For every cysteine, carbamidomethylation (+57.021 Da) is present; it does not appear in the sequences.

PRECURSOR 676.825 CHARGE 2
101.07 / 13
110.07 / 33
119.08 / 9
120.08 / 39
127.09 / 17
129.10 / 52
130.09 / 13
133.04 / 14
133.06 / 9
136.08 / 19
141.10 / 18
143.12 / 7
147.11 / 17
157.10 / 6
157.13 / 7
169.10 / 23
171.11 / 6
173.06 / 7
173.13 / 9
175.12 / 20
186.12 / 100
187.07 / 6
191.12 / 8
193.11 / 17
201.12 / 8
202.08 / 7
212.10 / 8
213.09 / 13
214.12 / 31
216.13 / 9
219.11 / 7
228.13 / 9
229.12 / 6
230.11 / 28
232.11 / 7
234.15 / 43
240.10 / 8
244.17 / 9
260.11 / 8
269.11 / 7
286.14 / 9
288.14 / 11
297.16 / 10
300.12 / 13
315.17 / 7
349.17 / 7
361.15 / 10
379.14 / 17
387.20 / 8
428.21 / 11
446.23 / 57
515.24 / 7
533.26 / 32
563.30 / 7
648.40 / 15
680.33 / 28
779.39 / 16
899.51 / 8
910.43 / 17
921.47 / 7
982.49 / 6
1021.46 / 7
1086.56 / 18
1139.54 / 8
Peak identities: 147.11 [y1], 234.15 [y2], 349.17 [y3], 446.23 [y4], 533.26 [y5], 680.33 [y6], 779.39 [y7], 910.43 [y8], 1139.54 [y10], 214.12 [b2], 315.17 [b3], 129.10 [y1-H2O], 130.09 [y1-NH3], 216.13 [y2-H2O], 428.21 [y4-H2O], 515.24 [y5-H2O], 297.16 [b3-H2O], 186.12 [a2], 173.13 [internal VT-CO], 201.12 [internal VT], 212.10 [internal TQ-H2O], 213.09 [internal PD], 230.11 [internal TQ], 232.11 [internal QM-CO], 260.11 [internal QM], 300.12 [internal SPD], 361.15 [internal TQM], 101.07 [imm(Q)], 120.08 [imm(F)]
Top hit: NVTQMVFSPDSK [confident, 99%]
Modified residues: none; Molecular formula: C58H93N15O20S; Matched intensity: 61%; Cleavages seen: 10 of 11; Observed mass: 1351.635 Da; Order not shown by the fragments: N1-V2

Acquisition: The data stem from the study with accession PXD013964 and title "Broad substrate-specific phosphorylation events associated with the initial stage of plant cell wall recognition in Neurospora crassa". Sample source (organism): Neurospora crassa. Recorded for this sample: strain: FGSC 2489; genotype: wild type; medium: Vogel's salts, pre-grown on 2% sucrose; treatment: D-galacturonic acid + L-rhamnose; dose: 1 mM each; time: 2 minute. Digestion was done with trypsin. The instrument used was Q Exactive.